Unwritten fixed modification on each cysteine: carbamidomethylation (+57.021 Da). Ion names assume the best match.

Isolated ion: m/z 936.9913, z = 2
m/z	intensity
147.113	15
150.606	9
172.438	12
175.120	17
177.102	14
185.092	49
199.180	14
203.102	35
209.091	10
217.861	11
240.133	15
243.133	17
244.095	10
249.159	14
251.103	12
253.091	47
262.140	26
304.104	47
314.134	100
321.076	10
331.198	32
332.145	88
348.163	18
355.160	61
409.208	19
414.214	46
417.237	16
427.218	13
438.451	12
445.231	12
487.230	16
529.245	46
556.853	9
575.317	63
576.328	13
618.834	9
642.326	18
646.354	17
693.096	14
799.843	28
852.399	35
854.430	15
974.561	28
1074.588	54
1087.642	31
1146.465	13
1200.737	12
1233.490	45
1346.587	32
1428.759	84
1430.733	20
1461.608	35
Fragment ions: 147.113 y1 | 185.092 b2-H2O | 203.102 b2 | 240.133 internal PAA | 314.134 b3-H2O | 331.198 y3 | 332.145 b3 | 355.160 internal PAAD | 417.237 a4 | 427.218 b4-H2O | 445.231 b4 | 575.317 y5 | 646.354 y6 | 1074.588 y10 | 1428.759 y14
Assignment: TTELPAADPFALAPFPSK (90%)
Mods: none; Precursor error: +0.6 ppm; Explained intensity: 45%; Backbone bonds with an ion: 8 of 17; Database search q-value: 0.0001; Organism: Bos taurus; Neutral mass: 1871.968 Da

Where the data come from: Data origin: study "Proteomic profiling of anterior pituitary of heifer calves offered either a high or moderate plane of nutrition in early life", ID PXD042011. The biological material was derived from Bos taurus. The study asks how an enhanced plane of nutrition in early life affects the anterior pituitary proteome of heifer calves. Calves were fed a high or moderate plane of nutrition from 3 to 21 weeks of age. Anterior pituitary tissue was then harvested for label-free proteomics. Experimental condition: material: anterior pituitary; treatment: high plane of nutrition; time: 21 weeks of age. Digestion enzyme: trypsin. Fragmentation: HCD; instrument: Q Exactive HF.